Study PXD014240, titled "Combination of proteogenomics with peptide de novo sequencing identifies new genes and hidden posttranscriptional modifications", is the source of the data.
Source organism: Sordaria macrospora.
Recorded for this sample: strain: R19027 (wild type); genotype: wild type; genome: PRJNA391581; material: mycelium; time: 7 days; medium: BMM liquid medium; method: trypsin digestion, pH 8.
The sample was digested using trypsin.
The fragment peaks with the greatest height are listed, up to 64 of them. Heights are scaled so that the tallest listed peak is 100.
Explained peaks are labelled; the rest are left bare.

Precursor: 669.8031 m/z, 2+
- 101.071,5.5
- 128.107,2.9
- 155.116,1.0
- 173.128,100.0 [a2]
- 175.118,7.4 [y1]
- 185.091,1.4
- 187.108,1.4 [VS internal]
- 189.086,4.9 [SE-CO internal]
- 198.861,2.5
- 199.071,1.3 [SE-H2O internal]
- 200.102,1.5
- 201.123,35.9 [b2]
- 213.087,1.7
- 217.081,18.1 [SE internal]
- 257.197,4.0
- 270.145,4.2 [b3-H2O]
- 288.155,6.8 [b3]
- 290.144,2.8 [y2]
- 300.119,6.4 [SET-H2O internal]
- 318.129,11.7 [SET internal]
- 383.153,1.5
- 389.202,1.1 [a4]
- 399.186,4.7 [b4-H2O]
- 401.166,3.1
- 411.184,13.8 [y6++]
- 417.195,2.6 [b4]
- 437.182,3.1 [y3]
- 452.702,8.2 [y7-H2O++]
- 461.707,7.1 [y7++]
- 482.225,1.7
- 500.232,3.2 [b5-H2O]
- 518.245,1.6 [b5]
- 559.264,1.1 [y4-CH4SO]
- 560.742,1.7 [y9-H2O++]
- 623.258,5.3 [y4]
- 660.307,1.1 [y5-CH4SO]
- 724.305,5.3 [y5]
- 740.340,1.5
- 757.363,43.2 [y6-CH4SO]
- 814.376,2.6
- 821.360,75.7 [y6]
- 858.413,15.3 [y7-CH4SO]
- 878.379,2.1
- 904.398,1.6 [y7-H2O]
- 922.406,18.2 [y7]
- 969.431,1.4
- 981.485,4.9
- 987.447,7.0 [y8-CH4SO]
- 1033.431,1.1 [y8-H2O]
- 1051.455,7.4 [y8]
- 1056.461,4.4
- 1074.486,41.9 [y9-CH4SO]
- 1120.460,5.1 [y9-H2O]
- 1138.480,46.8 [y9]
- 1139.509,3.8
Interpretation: TVSETPTWM[Oxidation]DR
Confidence in the match: 99%
Modified residues: oxidation on M9
Formula: C56H87N15O21S
Precursor mass error: -0.4 ppm
Bond coverage: 9 of 10
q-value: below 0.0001
Species: Sordaria macrospora
Order not shown by the fragments: T1-V2